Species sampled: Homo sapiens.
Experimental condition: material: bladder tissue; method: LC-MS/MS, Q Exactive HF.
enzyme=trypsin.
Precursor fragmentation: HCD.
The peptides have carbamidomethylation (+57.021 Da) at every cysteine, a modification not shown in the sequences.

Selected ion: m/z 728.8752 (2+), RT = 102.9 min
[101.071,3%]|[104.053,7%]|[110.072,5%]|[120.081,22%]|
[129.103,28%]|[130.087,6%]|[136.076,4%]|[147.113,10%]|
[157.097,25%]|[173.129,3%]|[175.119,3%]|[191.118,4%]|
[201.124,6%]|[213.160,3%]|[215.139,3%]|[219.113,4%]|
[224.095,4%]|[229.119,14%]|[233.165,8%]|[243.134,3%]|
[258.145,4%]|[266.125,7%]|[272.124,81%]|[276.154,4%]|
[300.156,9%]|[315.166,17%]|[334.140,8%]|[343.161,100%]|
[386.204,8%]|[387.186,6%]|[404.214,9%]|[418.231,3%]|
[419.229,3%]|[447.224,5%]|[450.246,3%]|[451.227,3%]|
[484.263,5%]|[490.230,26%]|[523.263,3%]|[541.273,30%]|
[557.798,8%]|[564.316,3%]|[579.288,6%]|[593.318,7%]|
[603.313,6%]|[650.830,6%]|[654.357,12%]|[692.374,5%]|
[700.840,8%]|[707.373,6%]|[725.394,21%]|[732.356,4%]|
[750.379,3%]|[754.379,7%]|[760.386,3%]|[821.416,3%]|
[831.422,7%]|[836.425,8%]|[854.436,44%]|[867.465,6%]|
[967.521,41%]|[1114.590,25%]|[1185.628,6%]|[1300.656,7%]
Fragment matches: 147.113 -> y(1) | 276.154 -> y(2) | 404.214 -> y(3) | 541.273 -> y(4) | 654.357 -> y(5) | 725.394 -> y(6) | 854.436 -> y(7) | 967.521 -> y(8) | 484.263 -> y(8) 2+ | 1114.590 -> y(9) | 557.798 -> y(9) 2+ | 1185.628 -> y(10) | 593.318 -> y(10) 2+ | 1300.656 -> y(11) | 650.830 -> y(11) 2+ | 157.097 -> b(1) | 272.124 -> b(2) | 343.161 -> b(3) | 490.230 -> b(4) | 603.313 -> b(5) | 732.356 -> b(6) | 130.087 -> y(1)-NH3 | 258.145 -> y(2)-H2O | 386.204 -> y(3)-H2O | 387.186 -> y(3)-NH3 | 523.263 -> y(4)-H2O | 836.425 -> y(7)-H2O | 129.103 -> a(1) | 315.166 -> a(3) | 191.118 -> internal AF-CO | 215.139 -> internal IE-CO | 219.113 -> internal AF | 243.134 -> internal IE | 266.125 -> internal HQ | 334.140 -> internal DAF | 447.224 -> internal DAFI | 450.246 -> internal ALHQ | 451.227 -> internal EALH | 101.071 -> imm. Q | 110.072 -> imm. H | 120.081 -> imm. F
Top candidate: (carb)-LDAFIEALHQEK
P(correct): 99%
Share of listed intensity explained: 83%
Bonds covered: 11 of 11